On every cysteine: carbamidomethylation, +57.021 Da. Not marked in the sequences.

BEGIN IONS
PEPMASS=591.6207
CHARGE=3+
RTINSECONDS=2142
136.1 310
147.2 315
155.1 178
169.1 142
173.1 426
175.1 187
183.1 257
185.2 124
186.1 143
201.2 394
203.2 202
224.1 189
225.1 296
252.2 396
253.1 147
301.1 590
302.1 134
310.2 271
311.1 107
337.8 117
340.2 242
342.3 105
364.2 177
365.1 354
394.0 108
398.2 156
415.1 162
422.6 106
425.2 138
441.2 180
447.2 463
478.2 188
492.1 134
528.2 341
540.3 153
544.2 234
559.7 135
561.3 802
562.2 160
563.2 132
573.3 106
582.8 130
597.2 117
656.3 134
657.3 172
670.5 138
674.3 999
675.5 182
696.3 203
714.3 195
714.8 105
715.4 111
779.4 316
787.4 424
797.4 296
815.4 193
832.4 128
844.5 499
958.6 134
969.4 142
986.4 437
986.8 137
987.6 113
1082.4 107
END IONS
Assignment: VTSHDSSTNGLINHYK
Estimated confidence: 0.99
Chemical formula: C75H117N23O27 | Monoisotopic mass: 1771.8489 Da | Share of listed intensity explained: 50% | Bonds covered: 12 of 15 | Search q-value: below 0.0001 | Protein: Glucose-6-phosphate isomerase (AB1Y20_002933, A0AB34JAH5) | Location: 545-560 | Observed mass: 1771.840 Da | Order not shown by the fragments: V1-T2, S3-H4
Peak labels:
* 136.1 = imm. Y
* 147.2 = y1
* 173.1 = a2
* 183.1 = b2-H2O
* 201.2 = b2
* 224.1 = y3 2+
* 310.2 = y2
* 337.8 = y5 2+
* 425.2 = b4
* 447.2 = y3
* 540.3 = b5
* 561.3 = y4
* 562.2 = y4 M+1
* 657.3 = y5-NH3
* 674.3 = y5
* 675.5 = y5 M+1
* 696.3 = b7-H2O
* 714.3 = b7
* 787.4 = y6
* 815.4 = b8
* 844.5 = y7
* 958.6 = y8
* 986.4 = b10

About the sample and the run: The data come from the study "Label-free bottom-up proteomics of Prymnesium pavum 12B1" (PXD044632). The biological source of the sample is Prymnesium parvum. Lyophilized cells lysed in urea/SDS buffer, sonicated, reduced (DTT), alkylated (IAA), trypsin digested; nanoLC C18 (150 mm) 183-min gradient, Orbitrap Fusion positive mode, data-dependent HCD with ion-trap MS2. Experimental condition: strain: 12B1; material: lyophilized cell pellet; extract: tryptic peptides (urea/SDS lysate). Digested with trypsin. The fragmentation method was HCD, and the measurements were made on Orbitrap Fusion. MS2 resolution: low (0.5 m/z tolerance).